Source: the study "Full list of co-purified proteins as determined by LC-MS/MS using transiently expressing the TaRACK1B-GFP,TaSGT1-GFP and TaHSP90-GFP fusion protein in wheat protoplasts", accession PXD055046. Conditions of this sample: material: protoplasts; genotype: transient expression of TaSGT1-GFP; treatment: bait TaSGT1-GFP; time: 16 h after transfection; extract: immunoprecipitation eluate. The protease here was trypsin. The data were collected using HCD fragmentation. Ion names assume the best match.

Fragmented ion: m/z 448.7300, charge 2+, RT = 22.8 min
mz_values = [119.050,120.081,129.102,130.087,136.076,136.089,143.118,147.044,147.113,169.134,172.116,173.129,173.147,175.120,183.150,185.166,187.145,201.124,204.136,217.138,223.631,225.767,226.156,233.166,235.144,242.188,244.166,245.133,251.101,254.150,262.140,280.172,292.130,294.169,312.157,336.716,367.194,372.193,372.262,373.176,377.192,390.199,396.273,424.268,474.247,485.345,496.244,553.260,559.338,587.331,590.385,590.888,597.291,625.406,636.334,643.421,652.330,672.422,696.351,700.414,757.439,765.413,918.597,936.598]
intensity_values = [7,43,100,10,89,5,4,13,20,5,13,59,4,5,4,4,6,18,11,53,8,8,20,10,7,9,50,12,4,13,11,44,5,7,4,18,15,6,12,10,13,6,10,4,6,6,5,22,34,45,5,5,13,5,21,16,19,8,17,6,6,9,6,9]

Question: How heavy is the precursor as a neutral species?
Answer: 895.445 Da [(m/z − 1.00728) × 2].

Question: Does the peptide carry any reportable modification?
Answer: No.

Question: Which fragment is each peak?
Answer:
y1 147.113
y2 262.140
y3 390.199
y4 553.260
y5 652.330
y6 765.413
b2 245.133
y1-H2O 129.102
y1-NH3 130.087
y3-H2O 372.193
y3-NH3 373.176
a2 217.138
Y immonium 136.076

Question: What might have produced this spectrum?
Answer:
1. MLVYQDK: firm

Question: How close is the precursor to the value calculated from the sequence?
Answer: We calculate m/z 448.7309, so the error is -2.1 ppm.